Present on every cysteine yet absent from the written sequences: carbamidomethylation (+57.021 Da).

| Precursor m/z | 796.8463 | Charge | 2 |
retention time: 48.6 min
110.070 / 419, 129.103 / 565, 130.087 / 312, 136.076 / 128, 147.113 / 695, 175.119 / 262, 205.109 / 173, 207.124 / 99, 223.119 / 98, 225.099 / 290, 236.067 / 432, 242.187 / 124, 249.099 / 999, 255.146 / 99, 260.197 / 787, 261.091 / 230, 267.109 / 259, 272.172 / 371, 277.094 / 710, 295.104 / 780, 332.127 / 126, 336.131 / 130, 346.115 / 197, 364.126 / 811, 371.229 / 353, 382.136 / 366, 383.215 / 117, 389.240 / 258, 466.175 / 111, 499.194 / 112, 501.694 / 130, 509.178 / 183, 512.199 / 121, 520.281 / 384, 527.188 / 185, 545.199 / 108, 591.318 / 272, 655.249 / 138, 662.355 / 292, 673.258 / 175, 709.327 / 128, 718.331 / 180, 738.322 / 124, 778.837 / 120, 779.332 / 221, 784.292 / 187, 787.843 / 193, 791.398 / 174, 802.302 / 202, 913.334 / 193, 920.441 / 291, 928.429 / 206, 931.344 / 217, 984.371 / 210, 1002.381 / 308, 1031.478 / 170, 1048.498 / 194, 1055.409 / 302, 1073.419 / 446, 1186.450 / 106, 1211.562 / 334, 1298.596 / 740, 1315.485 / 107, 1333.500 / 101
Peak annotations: 147.113: y1 | 260.197: y2 | 389.240: y3 | 520.281: y4 | 591.318: y5 | 662.355: y6 | 791.398: y7 | 920.441: y8 | 1048.498: y9 | 1211.562: y10 | 1298.596: y11 | 718.331: y12^2 | 295.104: b2 | 382.136: b3 | 545.199: b4 | 673.258: b5 | 802.302: b6 | 931.344: b7 | 466.175: b7^2 | 1002.381: b8 | 501.694: b8^2 | 1073.419: b9 | 1333.500: b11 | 129.103: y1-H2O | 130.087: y1-NH3 | 242.187: y2-H2O | 371.229: y3-H2O | 1031.478: y9-NH3 | 709.327: y12-H2O^2 | 277.094: b2-H2O | 364.126: b3-H2O | 527.188: b4-H2O | 655.249: b5-H2O | 784.292: b6-H2O | 913.334: b7-H2O | 984.371: b8-H2O | 1055.409: b9-H2O | 1186.450: b10-H2O | 1315.485: b11-H2O | 267.109: a2 | 787.843: parent-H2O^2 | 225.099: internal HS | 261.091: internal ME | 332.127: internal AME | 110.070: imm H | 136.076: imm Y
Proposed sequence: [Acetyl]-DHSYQEEAAMELK [99%]
Monoisotopic mass: 1591.6824 Da; Protein: Myelin-oligodendrocyte glycoprotein (MOG, Q16653); Location: 131-143; Stretches of unproven order: none

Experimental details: The sample was taken from Homo sapiens. The sample: clinical group: histologically normal; time: adult; material: spinal cord; extract: SDS-PAGE gel protein fractionation; method: gel fractionation, LTQ Orbitrap Elite; fraction: 20. Proteolysis: trypsin. The spectra were recorded with HCD fragmentation.